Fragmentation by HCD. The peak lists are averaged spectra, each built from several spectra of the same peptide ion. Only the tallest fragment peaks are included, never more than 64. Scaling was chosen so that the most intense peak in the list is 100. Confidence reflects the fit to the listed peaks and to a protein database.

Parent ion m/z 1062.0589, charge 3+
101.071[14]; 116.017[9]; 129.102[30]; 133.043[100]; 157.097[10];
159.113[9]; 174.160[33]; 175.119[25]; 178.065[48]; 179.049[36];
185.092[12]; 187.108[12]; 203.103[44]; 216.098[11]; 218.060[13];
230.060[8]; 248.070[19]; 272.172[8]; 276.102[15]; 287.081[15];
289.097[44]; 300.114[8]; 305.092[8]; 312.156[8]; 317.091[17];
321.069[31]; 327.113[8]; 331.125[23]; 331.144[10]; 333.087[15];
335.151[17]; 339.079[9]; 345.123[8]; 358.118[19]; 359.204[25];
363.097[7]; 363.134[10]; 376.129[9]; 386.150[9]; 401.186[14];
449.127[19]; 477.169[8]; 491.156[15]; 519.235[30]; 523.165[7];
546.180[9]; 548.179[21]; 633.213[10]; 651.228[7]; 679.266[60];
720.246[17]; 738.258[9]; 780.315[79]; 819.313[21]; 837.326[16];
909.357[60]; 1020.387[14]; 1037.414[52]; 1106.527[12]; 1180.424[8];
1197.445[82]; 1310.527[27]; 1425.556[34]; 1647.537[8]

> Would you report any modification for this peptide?
The answer is yes: carbamidomethylation on C4, carbamidomethylation on C5, carbamidomethylation on C9, carbamidomethylation on C14, carbamidomethylation on C19, carbamidomethylation on C23 and carbamidomethylation on C24.

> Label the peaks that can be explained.
y2 203.10; y3 359.20; y4 519.24; y5 679.27; y6 780.32; y7 909.36; y8 1037.41; y9 1197.45; y10 1310.53; y11 1425.56; b2 187.11; b6 651.23; b7 738.26; b8 837.33; y2-H2O 185.09; y8-NH3 1020.39; y9-NH3 1180.42; b6-H2O 633.21; b7-H2O 720.25; b8-H2O 819.31; a2 159.11; int SQ 216.10; int C(+57.02)G 218.06; int SC(+57.02)-H2O 230.06; int SC(+57.02) 248.07; int C(+57.02)GS-H2O 287.08; int C(+57.02)Q 289.10; int C(+57.02)GS 305.09; int C(+57.02)C(+57.02) 321.07; int SDQ 331.13; int C(+57.02)SQ-H2O 358.12; int C(+57.02)SD 363.10; int C(+57.02)SQ 376.13; int C(+57.02)C(+57.02)R 477.17; int C(+57.02)SDQ 491.16; imm(Q) 101.07; imm(C(cam)) 133.04

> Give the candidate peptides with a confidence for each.
VSSC(+57.02)C(+57.02)GSVC(+57.02)SDQGC(+57.02)SQDLC(+57.02)QETC(+57.02)C(+57.02)RPS, very strong

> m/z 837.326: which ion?
What appears at m/z 837.326 is b8, namely the first 8 residues (VSSCCGSV), charge 1+.

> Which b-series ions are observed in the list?
b2, b6, b7 and b8.

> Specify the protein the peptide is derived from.
Keratin-associated protein 4-7 (KRTAP4-7, Q9BYR0), residues 2 to 28.

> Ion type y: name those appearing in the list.
y2, y3, y4, y5, y6, y7, y8, y9, y10 and y11.